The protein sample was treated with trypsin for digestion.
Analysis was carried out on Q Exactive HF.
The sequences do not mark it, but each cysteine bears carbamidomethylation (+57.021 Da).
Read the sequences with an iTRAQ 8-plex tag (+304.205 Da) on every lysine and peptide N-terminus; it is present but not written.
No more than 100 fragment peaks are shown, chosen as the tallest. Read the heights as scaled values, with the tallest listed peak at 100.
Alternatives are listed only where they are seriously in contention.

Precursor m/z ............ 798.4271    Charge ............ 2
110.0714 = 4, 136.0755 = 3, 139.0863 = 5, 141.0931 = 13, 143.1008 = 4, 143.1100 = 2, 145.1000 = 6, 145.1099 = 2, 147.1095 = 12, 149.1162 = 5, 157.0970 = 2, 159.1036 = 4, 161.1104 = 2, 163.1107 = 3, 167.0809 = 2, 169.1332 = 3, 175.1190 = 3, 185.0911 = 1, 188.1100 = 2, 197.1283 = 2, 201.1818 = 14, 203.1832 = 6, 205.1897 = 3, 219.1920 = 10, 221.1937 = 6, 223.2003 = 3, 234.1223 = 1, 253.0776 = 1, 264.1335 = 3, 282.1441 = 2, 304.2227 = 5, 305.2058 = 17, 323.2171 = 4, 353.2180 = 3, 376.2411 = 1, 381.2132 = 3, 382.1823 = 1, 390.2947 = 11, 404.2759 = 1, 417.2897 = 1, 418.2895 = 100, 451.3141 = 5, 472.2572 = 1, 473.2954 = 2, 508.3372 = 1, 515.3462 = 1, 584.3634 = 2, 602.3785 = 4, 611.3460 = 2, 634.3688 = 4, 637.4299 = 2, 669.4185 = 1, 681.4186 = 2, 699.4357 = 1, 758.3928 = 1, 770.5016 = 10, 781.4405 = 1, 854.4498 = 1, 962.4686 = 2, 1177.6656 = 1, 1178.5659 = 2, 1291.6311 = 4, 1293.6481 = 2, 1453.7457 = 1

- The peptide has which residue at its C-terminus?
  Lysine [K].

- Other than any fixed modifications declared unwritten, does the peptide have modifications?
  None to report.

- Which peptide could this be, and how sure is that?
  LTDYGMCK (confidence 0.95)

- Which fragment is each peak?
  b1 = 418.2895 | a1 = 390.2947 | y1 = 451.3141 | b3 = 634.3688 | imm Y = 136.0755 | y5 = 962.4686 | y2 = 611.3460 | b5 = 854.4498

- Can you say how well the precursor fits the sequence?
  Error +5.5 ppm vs. calculated m/z 798.4227.

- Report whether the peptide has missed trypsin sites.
  No missed sites.

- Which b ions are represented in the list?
  b1, b3 and b5.

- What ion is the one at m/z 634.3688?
  You are looking at b3 at m/z 634.3688, which corresponds to the first 3 residues (LTD), charge 1+.